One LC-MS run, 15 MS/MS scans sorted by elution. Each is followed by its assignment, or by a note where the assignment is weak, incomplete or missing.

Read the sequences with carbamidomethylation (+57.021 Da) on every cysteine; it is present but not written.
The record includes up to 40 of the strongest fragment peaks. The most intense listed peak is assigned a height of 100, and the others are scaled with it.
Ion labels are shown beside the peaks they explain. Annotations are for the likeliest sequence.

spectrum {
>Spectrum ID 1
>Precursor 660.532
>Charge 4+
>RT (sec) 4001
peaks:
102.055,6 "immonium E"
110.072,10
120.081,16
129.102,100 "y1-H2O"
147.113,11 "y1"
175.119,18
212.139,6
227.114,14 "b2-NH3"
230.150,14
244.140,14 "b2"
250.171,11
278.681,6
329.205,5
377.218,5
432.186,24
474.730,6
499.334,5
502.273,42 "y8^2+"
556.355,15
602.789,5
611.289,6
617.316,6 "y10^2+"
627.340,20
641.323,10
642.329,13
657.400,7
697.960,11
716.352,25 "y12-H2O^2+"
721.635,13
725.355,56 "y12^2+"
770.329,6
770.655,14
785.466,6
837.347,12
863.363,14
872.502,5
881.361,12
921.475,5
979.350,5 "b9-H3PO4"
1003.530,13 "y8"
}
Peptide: SRPTS(+79.97)EGS(+79.97)DIESTEPQKQCSKK
Probability: 35%
Close rivals: SRPT(+79.97)SEGS(+79.97)DIESTEPQKQCSKK - 20%; SRPT(+79.97)S(+79.97)EGSDIESTEPQKQCSKK - 15%; SRPTS(+79.97)EGSDIES(+79.97)TEPQKQCSKK - 5%

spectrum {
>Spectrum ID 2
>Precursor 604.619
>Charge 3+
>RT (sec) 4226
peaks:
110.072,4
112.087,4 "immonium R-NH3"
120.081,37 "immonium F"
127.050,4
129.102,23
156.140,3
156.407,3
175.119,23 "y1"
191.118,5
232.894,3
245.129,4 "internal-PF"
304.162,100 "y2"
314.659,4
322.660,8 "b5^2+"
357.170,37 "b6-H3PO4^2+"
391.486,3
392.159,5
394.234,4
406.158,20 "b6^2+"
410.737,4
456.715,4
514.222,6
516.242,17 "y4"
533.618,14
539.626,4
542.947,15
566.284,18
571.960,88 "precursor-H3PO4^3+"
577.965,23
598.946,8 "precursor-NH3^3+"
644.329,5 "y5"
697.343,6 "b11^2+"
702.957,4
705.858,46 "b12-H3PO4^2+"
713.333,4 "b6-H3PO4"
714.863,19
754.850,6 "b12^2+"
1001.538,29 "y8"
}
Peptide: DRESRS(+79.97)PFLKPDER
Probability: 99%

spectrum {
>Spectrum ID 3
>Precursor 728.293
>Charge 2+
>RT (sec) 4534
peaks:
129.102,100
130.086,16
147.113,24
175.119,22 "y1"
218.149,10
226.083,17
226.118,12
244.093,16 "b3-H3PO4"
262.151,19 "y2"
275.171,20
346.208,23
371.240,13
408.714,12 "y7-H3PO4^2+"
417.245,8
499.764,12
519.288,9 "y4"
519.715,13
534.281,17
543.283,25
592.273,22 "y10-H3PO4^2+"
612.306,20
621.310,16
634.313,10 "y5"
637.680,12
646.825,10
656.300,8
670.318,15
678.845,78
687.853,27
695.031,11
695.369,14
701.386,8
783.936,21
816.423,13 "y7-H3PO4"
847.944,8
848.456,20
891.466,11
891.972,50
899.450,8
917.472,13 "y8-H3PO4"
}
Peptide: SSS(+79.97)VTS(+79.97)IDKESR
Probability: 85%
Close rivals: S(+79.97)SSVTS(+79.97)IDKESR - 5%

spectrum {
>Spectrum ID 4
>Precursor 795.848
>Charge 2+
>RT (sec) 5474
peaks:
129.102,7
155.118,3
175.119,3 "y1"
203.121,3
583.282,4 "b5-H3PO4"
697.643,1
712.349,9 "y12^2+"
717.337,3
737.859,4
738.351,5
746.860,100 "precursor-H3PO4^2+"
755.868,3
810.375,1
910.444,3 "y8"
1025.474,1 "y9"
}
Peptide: S(+79.97)LREDQQSFTGSR
Probability: 90%

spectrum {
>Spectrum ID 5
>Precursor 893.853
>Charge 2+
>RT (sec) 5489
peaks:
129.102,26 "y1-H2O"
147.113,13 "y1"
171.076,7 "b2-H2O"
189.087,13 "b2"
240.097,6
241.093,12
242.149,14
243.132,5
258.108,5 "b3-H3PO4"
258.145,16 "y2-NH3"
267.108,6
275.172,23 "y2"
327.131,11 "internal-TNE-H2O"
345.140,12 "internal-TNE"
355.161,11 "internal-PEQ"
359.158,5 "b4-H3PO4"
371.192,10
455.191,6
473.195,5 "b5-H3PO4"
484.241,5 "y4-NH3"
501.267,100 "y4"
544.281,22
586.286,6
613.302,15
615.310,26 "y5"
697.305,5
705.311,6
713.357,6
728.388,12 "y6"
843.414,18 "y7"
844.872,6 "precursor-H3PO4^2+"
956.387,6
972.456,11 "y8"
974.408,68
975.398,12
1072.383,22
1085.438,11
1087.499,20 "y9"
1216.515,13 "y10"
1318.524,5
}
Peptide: TSS(+79.97)TNEDEDLNPEQK
Probability: 75%
Close rivals: TSST(+79.97)NEDEDLNPEQK - 15%; TS(+79.97)STNEDEDLNPEQK - 5%

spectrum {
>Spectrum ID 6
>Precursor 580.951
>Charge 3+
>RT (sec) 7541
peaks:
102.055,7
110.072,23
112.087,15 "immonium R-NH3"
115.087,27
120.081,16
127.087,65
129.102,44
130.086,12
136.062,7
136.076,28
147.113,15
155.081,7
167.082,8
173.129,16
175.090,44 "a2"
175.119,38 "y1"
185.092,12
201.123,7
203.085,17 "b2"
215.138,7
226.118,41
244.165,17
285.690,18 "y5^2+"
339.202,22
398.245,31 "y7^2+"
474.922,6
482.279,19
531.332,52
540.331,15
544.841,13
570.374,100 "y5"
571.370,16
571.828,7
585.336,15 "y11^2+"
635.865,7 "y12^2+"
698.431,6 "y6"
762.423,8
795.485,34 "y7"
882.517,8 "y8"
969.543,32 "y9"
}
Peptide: AMS(+79.97)TTSISSPQPGKLR
Probability: 70%
Close rivals: AMST(+79.97)TSISSPQPGKLR - 25%

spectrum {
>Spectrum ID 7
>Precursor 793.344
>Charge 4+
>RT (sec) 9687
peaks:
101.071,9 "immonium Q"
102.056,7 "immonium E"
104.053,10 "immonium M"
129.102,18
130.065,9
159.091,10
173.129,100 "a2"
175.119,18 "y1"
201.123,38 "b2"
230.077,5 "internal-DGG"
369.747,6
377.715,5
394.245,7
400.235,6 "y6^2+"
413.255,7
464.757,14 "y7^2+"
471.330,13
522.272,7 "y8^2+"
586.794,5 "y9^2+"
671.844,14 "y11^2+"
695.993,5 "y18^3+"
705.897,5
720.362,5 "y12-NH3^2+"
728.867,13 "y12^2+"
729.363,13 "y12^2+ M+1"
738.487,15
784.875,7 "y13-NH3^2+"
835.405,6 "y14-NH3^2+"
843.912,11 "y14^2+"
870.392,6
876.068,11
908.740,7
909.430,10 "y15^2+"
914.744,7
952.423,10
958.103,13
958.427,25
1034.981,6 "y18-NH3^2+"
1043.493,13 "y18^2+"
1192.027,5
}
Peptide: TVMDGGLES(+79.97)DGPNMTENGLEDESRPQRR
Probability: 90%

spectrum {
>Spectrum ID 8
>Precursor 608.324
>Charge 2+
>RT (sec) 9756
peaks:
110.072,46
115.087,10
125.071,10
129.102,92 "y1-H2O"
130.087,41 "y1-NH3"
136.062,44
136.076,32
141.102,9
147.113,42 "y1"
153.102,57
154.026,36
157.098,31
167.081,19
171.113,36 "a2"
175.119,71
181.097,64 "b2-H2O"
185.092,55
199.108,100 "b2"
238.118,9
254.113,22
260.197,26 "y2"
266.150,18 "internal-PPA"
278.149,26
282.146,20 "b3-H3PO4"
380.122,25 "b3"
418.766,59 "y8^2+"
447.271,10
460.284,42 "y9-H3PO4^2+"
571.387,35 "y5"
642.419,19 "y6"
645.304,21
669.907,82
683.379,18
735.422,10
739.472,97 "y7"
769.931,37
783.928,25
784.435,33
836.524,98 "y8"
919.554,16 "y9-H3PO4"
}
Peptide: TPT(+79.97)PPAPTLLK
Probability: 98%

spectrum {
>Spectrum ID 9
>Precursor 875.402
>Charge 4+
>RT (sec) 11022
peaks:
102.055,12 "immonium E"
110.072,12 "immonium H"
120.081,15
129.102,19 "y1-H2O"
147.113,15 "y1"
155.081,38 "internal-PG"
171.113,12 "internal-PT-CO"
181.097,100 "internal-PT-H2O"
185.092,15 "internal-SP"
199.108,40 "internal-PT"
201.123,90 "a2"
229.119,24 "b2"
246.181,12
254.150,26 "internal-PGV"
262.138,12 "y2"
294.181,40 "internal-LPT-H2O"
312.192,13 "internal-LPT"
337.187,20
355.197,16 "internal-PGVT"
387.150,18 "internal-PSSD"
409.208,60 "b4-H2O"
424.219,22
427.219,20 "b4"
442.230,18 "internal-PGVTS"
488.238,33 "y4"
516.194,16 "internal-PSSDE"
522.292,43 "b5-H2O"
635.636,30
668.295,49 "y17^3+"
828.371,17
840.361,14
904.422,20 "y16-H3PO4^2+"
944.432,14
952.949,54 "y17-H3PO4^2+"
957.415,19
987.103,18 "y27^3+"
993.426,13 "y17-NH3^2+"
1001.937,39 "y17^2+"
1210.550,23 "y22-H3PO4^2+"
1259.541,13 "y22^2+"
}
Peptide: DLPTIPGVTSPSSDEPPMEASQSHLRNS(+79.97)PEDK
Probability: 60%
Close rivals: DLPTIPGVTSPSSDEPPMEAS(+79.97)QSHLRNSPEDK - 15%; DLPTIPGVTSPSSDEPPMEASQS(+79.97)HLRNSPEDK - 15%

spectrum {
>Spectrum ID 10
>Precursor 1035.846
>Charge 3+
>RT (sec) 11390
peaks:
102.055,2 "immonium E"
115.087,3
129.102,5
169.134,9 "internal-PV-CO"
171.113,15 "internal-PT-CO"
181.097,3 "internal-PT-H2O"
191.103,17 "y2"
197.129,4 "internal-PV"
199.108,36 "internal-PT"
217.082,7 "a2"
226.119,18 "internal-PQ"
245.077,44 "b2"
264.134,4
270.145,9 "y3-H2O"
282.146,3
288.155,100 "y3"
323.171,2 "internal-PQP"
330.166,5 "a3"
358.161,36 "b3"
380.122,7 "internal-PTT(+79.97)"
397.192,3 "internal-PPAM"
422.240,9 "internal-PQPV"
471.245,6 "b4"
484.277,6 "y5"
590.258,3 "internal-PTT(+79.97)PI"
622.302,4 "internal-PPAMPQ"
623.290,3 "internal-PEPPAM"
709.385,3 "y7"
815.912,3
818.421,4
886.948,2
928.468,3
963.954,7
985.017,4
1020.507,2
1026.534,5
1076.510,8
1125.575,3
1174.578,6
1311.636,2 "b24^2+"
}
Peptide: DEILPTT(+79.97)PISEQKGGKPEPPAMPQPVPTA
Probability: 55%
Close rivals: DEILPTTPIS(+79.97)EQKGGKPEPPAMPQPVPTA - 20%; DEILPT(+79.97)TPISEQKGGKPEPPAMPQPVPTA - 15%

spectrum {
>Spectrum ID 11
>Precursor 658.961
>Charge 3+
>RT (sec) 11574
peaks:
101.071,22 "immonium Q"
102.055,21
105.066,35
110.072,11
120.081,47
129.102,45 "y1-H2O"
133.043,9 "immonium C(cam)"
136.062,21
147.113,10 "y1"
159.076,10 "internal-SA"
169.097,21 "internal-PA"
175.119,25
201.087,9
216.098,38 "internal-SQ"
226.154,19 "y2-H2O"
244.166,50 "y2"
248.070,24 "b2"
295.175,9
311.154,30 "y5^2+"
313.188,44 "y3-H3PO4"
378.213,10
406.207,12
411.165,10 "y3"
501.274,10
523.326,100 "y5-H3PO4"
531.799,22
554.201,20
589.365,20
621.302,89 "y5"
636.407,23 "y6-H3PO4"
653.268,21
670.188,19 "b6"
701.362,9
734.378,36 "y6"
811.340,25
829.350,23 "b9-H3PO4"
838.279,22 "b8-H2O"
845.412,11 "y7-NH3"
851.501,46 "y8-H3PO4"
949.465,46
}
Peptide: SCSS(+79.97)PAVSAVSQLPLS(+79.97)PK
Probability: 70%
Close rivals: SCS(+79.97)SPAVSAVSQLPLS(+79.97)PK - 20%; SCSSPAVS(+79.97)AVSQLPLS(+79.97)PK - 5%

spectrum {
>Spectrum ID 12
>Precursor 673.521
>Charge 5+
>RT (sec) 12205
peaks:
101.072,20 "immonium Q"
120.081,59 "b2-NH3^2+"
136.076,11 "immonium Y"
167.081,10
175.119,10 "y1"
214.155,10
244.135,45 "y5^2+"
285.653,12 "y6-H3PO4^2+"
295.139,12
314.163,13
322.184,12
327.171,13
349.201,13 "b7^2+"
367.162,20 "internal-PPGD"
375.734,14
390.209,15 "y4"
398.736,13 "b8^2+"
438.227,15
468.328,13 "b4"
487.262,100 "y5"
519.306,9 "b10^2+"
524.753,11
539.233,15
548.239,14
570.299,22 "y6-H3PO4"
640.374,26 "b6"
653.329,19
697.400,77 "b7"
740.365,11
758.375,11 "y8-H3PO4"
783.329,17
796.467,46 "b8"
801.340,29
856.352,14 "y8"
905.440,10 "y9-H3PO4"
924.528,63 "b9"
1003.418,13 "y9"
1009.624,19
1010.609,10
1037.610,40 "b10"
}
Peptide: RVVLGDGVQLPPGDYSTT(+79.97)PGGTLFSTT(+79.97)PGGTR
Probability: 40%
Close rivals: RVVLGDGVQLPPGDYS(+79.97)TTPGGTLFSTT(+79.97)PGGTR - 20%; RVVLGDGVQLPPGDYSTTPGGT(+79.97)LFSTT(+79.97)PGGTR - 10%; RVVLGDGVQLPPGDYST(+79.97)TPGGTLFSTT(+79.97)PGGTR - 10%

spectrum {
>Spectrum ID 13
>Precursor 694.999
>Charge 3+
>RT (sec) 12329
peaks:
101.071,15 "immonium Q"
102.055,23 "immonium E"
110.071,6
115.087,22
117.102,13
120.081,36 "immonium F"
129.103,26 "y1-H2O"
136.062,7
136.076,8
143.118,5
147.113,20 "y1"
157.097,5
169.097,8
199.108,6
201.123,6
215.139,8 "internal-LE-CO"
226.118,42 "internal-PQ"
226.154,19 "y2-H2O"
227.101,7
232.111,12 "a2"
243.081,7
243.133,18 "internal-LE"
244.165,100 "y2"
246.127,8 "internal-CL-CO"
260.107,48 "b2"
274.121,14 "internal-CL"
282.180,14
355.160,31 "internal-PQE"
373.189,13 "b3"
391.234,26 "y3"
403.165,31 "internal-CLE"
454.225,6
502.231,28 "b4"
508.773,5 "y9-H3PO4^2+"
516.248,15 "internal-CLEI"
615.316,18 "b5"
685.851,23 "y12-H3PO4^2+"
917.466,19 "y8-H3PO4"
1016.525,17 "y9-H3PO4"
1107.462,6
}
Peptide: VCLEIPQEVS(+79.97)QSELFPK
Probability: 55%
Close rivals: VCLEIPQEVSQS(+79.97)ELFPK - 40%

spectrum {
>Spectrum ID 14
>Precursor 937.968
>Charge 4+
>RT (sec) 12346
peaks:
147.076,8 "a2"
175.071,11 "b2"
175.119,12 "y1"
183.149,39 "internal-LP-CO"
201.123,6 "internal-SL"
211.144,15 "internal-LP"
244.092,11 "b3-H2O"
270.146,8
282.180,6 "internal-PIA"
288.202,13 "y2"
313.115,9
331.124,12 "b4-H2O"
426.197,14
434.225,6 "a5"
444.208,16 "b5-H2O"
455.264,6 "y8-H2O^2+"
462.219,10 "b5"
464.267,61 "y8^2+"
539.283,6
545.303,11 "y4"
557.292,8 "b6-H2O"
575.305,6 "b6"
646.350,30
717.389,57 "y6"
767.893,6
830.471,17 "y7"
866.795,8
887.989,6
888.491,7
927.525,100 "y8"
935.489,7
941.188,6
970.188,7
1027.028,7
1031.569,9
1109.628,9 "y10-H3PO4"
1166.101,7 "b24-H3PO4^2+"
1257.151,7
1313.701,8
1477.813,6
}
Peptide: SSSSLLAS(+79.97)PGHISVKEPTPSIASDIS(+79.97)LPIATQELR
Probability: 35%
Close rivals: SSSSLLASPGHISVKEPT(+79.97)PSIASDIS(+79.97)LPIATQELR - 10%; SSSSLLAS(+79.97)PGHISVKEPT(+79.97)PSIASDISLPIATQELR - 5%; SSSSLLASPGHIS(+79.97)VKEPTPSIASDIS(+79.97)LPIATQELR - 5%

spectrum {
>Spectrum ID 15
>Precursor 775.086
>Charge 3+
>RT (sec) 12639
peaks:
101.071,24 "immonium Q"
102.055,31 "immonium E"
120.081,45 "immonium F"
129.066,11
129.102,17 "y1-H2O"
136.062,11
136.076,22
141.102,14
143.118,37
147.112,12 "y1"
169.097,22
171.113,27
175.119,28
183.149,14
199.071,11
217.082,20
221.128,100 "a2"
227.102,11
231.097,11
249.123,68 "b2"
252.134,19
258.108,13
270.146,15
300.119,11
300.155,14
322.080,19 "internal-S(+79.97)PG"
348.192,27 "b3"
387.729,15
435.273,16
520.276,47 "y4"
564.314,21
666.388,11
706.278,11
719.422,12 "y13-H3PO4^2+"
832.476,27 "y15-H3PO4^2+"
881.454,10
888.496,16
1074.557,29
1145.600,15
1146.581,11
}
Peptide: TFVLTPELS(+79.97)PGKLQVLPFEK
Probability: 90%

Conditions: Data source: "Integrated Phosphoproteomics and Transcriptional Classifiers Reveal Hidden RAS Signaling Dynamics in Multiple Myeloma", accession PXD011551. organism=Homo sapiens. Conditions of this sample: health: multiple myeloma; strain: AMO-1; extract: phosphopeptide enrichment (Fe3+-IMAC). Digestion of the proteins employed trypsin. MS2 spectra: HCD, acquired on Q Exactive Plus.